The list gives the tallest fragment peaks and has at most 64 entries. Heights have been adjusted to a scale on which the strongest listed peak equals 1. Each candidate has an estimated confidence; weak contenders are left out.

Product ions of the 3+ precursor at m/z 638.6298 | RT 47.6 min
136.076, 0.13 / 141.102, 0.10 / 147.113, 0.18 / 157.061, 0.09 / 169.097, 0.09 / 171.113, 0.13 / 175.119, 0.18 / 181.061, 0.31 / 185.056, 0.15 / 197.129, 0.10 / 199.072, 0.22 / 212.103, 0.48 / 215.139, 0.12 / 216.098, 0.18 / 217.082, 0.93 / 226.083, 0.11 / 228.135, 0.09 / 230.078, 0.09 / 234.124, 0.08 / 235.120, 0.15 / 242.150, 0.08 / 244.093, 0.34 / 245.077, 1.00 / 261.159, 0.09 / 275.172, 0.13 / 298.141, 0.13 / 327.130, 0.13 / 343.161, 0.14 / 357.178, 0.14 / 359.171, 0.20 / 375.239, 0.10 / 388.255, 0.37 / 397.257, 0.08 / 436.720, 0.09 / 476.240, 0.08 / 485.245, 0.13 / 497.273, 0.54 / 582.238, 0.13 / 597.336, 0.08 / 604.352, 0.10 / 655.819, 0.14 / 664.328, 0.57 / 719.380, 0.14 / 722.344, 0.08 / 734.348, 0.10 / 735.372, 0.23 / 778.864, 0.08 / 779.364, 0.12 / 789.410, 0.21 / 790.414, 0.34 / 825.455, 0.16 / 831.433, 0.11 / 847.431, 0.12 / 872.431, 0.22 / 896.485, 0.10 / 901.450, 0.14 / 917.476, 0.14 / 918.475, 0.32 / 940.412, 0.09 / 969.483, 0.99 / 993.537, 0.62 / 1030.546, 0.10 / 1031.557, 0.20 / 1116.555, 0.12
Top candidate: DELNDPNFPHTMDLGAK
Confidence: 99%
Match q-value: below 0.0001 | Precursor neutral mass: 1912.868 Da | Residues whose order the peaks leave open: D1-E2, N4-D5, P6-N7, T11-D13, G15-A16
Fragment matches:
  147.113 y1
  217.082 a2
  242.150 int LGA
  245.077 b2
  275.172 y3
  327.130 int NDP
  343.161 int LND
  357.178 int ELN
  359.171 int PNF
  388.255 y4
  436.720 y8++
  476.240 y9-H2O++
  485.245 y9++
  582.238 int PHTMD
  655.819 y12-NH3++
  664.328 y12++
  735.372 y7
  778.864 y14++
  779.364 y14++ isotope
  872.431 y8
  969.483 y9
  1116.555 y10
Probably co-isolated: GLIPAEVAEHLK/2 at m/z 638.87, with b2 171.113, y3 397.257, y5 597.336, y8 896.485, y9 993.537

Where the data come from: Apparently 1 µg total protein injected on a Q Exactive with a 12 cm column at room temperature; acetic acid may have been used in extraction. Digest: trypsin. The method of fragmentation was HCD.